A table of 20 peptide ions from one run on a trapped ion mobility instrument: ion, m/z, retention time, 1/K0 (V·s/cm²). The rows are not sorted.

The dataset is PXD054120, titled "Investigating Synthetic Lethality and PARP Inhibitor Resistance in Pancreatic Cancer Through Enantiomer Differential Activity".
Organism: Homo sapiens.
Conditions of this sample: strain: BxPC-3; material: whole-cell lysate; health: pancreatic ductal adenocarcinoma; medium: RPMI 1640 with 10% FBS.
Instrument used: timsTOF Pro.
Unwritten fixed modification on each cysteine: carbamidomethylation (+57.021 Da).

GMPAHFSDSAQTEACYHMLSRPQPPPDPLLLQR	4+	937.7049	38.1	1.026
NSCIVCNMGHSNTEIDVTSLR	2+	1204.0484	33.7	1.245
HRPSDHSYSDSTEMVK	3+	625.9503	13.8	0.887
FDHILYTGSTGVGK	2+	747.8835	27.7	1.014
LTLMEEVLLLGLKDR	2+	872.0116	55.4	1.194
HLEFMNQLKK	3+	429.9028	23.1	0.745
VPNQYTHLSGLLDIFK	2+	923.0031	48.8	1.166
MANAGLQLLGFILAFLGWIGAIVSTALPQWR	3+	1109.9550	59.3	1.305
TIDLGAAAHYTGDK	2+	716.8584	27.1	1.048
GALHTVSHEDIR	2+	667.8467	14.8	0.984
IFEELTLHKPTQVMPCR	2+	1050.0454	33.7	1.219
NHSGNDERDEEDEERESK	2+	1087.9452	7.4	1.091
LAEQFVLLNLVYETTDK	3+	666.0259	58.6	0.915
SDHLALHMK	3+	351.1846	15.6	0.698
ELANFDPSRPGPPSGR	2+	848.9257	26.1	1.109
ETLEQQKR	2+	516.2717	10.0	0.842
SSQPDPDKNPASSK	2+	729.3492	11.5	0.970
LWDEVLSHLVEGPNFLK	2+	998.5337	55.8	1.246
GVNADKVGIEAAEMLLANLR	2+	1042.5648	56.3	1.227
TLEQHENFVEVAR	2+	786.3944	25.1	1.060